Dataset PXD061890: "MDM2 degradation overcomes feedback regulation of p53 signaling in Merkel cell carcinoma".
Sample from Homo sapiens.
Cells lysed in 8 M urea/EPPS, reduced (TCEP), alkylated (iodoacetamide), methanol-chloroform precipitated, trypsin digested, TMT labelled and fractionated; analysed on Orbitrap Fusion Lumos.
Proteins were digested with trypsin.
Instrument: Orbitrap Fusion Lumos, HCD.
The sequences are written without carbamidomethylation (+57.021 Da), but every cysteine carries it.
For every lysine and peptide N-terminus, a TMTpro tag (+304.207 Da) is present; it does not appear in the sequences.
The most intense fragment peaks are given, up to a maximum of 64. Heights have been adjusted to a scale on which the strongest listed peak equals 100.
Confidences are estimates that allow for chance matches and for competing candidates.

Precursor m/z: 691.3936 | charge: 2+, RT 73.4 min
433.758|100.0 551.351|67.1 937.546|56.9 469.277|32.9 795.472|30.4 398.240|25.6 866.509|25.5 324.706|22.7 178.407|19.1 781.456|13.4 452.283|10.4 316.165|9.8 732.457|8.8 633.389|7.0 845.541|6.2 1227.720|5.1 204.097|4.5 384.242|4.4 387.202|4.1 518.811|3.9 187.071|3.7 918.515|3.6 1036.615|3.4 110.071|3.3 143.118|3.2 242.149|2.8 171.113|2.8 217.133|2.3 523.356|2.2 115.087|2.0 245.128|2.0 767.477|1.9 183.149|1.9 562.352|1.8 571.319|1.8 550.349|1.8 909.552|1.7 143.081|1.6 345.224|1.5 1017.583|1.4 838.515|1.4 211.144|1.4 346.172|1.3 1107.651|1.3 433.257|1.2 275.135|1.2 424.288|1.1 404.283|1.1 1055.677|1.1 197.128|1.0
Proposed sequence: FVPFAAVAAAN (very high)
Theoretical neutral mass: 1380.7726 Da
Error: +0.0 ppm
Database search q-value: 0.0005
Termini: one end was not made by the enzyme
Matched peaks: internal-AA-CO at 115.087 | internal-AA at 143.081 | internal-AV-CO at 143.118 | internal-AV at 171.113 | y2-NH3 at 187.071 | internal-VP at 197.128 | y2 at 204.097 | internal-PF-CO at 217.133 | internal-AAV at 242.149 | internal-PF at 245.128 | y3 at 275.135 | internal-PFA at 316.165 | y4 at 346.172 | internal-PFAA at 387.202 | a1 at 424.288 | b1 at 452.283 | a2 at 523.356 | b2 at 551.351 | a4 at 767.477 | b4 at 795.472 | a5 at 838.515 | b5 at 866.509 | a6 at 909.552 | b6 at 937.546 | b7 at 1036.615 | b8 at 1107.651